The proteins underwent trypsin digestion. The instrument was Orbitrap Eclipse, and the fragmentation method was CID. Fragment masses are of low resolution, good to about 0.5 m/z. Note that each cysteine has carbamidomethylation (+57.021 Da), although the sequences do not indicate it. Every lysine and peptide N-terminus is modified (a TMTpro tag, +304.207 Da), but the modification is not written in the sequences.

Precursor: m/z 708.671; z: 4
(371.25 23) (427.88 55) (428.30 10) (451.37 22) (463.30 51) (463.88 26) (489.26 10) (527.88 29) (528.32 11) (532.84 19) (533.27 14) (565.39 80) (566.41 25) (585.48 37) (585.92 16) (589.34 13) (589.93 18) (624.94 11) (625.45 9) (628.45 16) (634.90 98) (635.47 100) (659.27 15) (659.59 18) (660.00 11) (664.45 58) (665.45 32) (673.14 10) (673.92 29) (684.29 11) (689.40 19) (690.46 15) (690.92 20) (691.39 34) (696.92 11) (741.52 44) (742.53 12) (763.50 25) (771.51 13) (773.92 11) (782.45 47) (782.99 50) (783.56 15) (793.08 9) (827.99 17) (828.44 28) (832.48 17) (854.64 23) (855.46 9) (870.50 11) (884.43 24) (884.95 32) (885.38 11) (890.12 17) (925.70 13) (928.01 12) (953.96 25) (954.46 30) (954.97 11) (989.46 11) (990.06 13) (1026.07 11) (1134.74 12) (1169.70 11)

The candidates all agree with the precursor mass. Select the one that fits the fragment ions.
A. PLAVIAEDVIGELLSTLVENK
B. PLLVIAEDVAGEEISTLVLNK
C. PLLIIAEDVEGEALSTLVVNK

PLLIIAEDVEGEALSTLVVNK, option C. Matched b and y ions: 4 for A, 4 for B and 18 for C.

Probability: 99%
Peak assignments:
- 451.37: y(1)+
- 565.39: y(2)+
- 664.45: y(3)+
- 763.50: y(4)+
- 532.84: y(7)++
- 624.94: y(9)++
- 689.40: y(10)++
- 782.45: y(12)++
- 832.48: y(13)++
- 954.46: y(15)++
- 989.46: y(16)++
- 628.45: b(3)+
- 741.52: b(4)+
- 854.64: b(5)+
- 925.70: b(6)+
- 1169.70: b(8)+
- 828.44: b(13)++
- 884.95: b(14)++
- 928.01: b(15)++
- 1026.07: b(17)-H2O++
- 566.41: y(2)+ iso1
- 665.45: y(3)+ iso1
- 742.53: b(4)+ iso1
- 855.46: b(5)+ iso1